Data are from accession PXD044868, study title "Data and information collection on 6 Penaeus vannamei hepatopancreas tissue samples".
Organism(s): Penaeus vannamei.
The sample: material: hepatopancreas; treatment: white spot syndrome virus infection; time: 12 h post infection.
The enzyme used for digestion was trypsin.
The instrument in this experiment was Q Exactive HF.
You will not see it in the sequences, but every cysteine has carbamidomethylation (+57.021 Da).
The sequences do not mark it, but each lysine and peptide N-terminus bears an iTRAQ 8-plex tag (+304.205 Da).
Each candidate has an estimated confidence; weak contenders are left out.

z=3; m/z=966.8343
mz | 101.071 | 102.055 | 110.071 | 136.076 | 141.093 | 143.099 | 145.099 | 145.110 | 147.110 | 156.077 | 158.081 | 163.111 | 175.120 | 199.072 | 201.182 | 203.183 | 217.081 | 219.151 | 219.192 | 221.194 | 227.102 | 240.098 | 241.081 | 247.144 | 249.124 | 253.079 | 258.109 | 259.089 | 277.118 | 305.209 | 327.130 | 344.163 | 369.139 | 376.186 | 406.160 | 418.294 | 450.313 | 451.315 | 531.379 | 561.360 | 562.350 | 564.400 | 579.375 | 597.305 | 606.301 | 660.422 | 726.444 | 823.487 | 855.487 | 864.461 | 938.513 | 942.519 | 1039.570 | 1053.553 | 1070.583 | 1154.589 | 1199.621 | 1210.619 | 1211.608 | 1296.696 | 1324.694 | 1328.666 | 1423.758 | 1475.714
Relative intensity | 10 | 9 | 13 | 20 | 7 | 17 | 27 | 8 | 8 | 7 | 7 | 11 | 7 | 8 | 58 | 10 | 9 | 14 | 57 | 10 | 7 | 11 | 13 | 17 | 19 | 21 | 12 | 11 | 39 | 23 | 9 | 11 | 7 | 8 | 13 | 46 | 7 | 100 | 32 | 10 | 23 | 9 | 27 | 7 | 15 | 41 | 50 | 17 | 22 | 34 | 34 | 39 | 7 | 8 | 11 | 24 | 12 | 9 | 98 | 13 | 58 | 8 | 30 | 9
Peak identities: [(451.315, "y1"), (579.375, "y2"), (726.444, "y3"), (855.487, "y4"), (942.519, "y5"), (1070.583, "y6"), (1199.621, "y7"), (1328.666, "y8"), (418.294, "b1"), (531.379, "b2"), (660.422, "b3"), (823.487, "b4"), (938.513, "b5"), (1039.570, "b6"), (1154.589, "b7"), (1211.608, "b8"), (1324.694, "b9"), (1423.758, "b10"), (562.350, "y2-NH3"), (1053.553, "y6-NH3"), (1296.696, "a9"), (199.072, "DT-H2O internal"), (217.081, "DT internal"), (219.151, "VF-CO internal"), (240.098, "EQ-H2O internal"), (247.144, "VF internal"), (249.124, "FE-CO internal"), (258.109, "EQ internal"), (277.118, "FE internal"), (376.186, "VFE internal"), (406.160, "FEE internal"), (101.071, "imm(Q)"), (102.055, "imm(E)"), (136.076, "imm(Y)")]
Sequence: LLEYDTDGIVFEEQSEFQK 99%
Calculated mass: 2897.4796 Da
Mass error: +0.5 ppm
Share of listed intensity explained: 66%
Source protein: Spermine synthase (C7M84_019772, A0A3R7P6D9)
Species: Penaeus vannamei
Precursor neutral mass: 2897.481 Da
Order not shown by the fragments: none